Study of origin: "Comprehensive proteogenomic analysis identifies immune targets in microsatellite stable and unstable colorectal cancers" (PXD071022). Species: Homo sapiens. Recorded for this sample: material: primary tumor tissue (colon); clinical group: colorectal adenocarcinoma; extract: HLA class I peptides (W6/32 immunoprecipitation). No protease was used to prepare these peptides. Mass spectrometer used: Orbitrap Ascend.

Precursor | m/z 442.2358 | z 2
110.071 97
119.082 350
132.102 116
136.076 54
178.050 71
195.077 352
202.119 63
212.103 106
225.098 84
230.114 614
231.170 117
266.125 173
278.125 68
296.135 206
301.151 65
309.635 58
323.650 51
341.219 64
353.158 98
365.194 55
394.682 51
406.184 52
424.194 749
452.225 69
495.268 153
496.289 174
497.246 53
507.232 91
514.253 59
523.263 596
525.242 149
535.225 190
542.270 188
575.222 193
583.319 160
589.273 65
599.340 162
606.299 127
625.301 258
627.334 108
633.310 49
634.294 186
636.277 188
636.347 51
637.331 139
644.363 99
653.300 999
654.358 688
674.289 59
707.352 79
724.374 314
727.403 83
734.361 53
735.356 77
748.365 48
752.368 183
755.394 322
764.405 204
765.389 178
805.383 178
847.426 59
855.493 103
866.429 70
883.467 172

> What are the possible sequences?
  TQASHQVL (prob. 0.99)

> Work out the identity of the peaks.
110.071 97 imm(H)
119.082 350 n/a
132.102 116 y(1)
136.076 54 n/a
178.050 71 n/a
195.077 352 n/a
202.119 63 a(2)
212.103 106 b(2)-H2O
225.098 84 internal SH
230.114 614 b(2)
231.170 117 y(2)
266.125 173 internal HQ
278.125 68 internal ASH-H2O
296.135 206 internal ASH
301.151 65 b(3)
309.635 58 n/a
323.650 51 n/a
341.219 64 y(3)-H2O
353.158 98 internal SHQ
365.194 55 internal HQV
394.682 51 n/a
406.184 52 n/a
424.194 749 internal QASH
452.225 69 internal SHQV
495.268 153 n/a
496.289 174 y(4)
497.246 53 a(5)
507.232 91 b(5)-H2O
514.253 59 n/a
523.263 596 n/a
525.242 149 b(5)
535.225 190 n/a
542.270 188 n/a
575.222 193 n/a
583.319 160 y(5)
589.273 65 n/a
599.340 162 n/a
606.299 127 n/a
625.301 258 n/a
627.334 108 n/a
633.310 49 n/a
634.294 186 n/a
636.277 188 b(6)-NH3
636.347 51 y(6)-H2O
637.331 139 y(6)-NH3
644.363 99 n/a
653.300 999 b(6)
654.358 688 y(6)
674.289 59 n/a
707.352 79 n/a
724.374 314 a(7)
727.403 83 n/a
734.361 53 b(7)-H2O
735.356 77 n/a
748.365 48 n/a
752.368 183 b(7)
755.394 322 n/a
764.405 204 y(7)-H2O
765.389 178 y(7)-NH3
805.383 178 n/a
847.426 59 n/a
855.493 103 n/a
866.429 70 n/a
883.467 172 precursor

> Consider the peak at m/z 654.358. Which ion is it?
It is y(6) at m/z 654.358: the last 6 residues (ASHQVL), charge 1+.

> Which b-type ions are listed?
b2, b3, b5, b6 and b7.